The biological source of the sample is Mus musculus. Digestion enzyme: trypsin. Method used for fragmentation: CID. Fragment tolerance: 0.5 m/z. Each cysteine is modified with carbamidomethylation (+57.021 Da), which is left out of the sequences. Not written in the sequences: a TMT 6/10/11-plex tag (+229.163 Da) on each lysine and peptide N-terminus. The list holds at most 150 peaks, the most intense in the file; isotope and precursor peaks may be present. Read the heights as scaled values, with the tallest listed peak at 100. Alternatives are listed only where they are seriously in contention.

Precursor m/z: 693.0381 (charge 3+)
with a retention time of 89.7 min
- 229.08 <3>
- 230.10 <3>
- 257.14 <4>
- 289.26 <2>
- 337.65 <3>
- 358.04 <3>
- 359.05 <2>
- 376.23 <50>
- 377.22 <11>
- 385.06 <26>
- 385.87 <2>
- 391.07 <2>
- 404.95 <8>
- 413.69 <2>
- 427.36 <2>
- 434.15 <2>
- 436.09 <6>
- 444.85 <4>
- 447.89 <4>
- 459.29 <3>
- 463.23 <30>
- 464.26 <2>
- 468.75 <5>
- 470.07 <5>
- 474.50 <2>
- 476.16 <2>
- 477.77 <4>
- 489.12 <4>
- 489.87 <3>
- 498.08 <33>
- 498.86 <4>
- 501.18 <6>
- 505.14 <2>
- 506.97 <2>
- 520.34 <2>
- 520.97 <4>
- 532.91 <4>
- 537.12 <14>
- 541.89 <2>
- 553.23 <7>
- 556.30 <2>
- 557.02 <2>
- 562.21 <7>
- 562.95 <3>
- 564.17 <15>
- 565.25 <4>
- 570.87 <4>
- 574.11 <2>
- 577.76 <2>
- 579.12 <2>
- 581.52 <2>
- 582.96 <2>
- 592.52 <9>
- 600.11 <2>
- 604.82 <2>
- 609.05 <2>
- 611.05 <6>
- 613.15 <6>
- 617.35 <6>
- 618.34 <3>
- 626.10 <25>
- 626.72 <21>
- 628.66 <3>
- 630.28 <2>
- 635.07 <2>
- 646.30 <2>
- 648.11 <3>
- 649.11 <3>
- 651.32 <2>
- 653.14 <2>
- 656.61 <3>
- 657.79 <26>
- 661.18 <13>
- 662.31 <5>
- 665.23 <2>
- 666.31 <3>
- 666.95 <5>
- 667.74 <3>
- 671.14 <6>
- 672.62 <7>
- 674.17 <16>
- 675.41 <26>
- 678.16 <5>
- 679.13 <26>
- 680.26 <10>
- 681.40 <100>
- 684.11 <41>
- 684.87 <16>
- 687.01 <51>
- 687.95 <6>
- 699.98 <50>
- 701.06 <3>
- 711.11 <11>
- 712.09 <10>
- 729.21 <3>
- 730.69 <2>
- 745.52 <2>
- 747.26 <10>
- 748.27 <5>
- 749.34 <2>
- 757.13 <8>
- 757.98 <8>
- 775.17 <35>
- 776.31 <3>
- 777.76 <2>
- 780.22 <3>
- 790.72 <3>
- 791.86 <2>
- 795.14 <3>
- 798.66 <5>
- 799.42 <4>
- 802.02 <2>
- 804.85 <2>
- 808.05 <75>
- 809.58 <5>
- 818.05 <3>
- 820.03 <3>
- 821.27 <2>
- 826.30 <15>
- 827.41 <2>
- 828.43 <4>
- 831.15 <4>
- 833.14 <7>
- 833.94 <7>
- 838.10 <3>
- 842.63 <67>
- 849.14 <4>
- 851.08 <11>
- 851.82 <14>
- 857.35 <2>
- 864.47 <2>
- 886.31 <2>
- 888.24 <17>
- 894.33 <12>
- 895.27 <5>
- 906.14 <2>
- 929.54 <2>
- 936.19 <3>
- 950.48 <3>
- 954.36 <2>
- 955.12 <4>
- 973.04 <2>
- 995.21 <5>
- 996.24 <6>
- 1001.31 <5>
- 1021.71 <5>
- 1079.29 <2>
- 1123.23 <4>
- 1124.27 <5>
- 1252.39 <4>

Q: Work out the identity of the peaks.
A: {"376.23": "y1", "377.22": "y1 M+1", "463.23": "y2", "464.26": "y2 M+1", "498.08": "b6++", "564.17": "y3", "565.25": "y3 M+1", "592.52": "y8++", "626.10": "b8++", "661.18": "y4-H2O", "679.13": "y4", "680.26": "y4 M+1", "687.01": "parent-H2O+++", "699.98": "b9++", "747.26": "b4", "748.27": "b4 M+1", "808.05": "b11++", "826.30": "y5", "827.41": "y5 M+1", "842.63": "b12-H2O++", "851.82": "b12++", "894.33": "b5", "895.27": "b5 M+1", "954.36": "y6"}

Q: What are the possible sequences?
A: LQEFFTQQFDTSK, probability 99%

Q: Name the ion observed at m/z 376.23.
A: m/z 376.23 is y1: the last residue (K), charge 1+.

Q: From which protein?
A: Bridge-like lipid transfer protein family member 1 (Bltp1, A2AAE1), residues 4576 to 4588.